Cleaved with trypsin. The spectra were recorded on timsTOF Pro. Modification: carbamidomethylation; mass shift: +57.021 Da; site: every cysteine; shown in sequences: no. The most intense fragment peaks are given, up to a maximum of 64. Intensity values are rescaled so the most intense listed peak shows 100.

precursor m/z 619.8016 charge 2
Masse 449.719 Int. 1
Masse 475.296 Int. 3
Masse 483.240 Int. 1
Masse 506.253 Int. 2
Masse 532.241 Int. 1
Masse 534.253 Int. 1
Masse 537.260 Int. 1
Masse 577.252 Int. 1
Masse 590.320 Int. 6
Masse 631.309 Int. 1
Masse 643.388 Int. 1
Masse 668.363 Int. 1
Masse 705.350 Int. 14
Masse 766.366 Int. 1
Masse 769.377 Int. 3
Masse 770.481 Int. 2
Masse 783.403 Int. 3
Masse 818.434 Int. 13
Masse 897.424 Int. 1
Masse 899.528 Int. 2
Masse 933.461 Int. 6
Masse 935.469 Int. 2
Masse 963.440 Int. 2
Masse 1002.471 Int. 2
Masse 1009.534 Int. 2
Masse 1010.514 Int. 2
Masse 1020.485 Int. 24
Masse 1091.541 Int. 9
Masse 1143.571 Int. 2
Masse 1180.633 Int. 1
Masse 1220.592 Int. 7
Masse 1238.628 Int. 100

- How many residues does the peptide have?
  11 residues.

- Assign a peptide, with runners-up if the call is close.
  FASDLDDATRK
Estimated confidence: 99%

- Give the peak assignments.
  475.296 -> y4 | 590.320 -> y5 +D | 705.350 -> y6 +D | 818.434 -> y7 +L | 933.461 -> y8 +D | 1020.485 -> y9 +S | 534.253 -> b5 | 1002.471 -> y9-H2O | 537.260 -> y10-H2O++

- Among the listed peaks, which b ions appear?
  b5.

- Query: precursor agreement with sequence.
  m/z (calc) = 619.8042; error = -4.2 ppm.